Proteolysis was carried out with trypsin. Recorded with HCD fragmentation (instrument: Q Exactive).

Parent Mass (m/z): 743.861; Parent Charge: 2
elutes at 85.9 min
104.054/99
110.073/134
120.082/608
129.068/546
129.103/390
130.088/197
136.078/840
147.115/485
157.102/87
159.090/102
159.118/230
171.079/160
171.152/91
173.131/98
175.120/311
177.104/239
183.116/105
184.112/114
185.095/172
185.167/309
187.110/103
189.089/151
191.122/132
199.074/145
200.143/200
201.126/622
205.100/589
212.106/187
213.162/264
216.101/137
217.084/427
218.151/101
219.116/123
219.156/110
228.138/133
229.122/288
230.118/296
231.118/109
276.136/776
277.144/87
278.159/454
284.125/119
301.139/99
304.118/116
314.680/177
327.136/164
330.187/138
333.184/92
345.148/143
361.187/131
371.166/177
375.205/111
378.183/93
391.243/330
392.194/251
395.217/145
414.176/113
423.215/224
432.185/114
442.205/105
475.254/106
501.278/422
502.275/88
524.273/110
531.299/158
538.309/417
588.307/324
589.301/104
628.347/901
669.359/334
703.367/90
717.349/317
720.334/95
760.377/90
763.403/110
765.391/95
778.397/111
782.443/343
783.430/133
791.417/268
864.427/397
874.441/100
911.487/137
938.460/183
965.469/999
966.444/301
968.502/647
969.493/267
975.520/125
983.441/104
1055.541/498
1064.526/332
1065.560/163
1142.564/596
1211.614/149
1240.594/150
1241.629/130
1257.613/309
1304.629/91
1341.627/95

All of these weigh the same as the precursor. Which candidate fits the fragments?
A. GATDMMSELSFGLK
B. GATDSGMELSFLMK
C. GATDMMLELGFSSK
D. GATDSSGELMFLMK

The answer is GATDSSGELMFLMK, option D. Match counts for b and y ions: 4 for A, 8 for B, 4 for C and 12 for D.

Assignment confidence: 0.99
Labelled peaks: 104.054: Imm-M, 120.082: Imm-F, 129.068: b2, 129.103: y1-H2O, 130.088: y1-NH3, 147.115: y1, 212.106: b3-H2O, 230.118: b3, 278.159: y2, 304.118: TDS internal, 327.136: b4-H2O, 345.148: b4, 391.243: y3, 414.176: b5-H2O, 432.185: b5, 538.309: y4, 669.359: y5, 782.443: y6, 911.487: y7, 968.502: y8, 1055.541: y9, 1142.564: y10, 1240.594: y11-NH3, 1257.613: y11, 1341.627: y12-NH3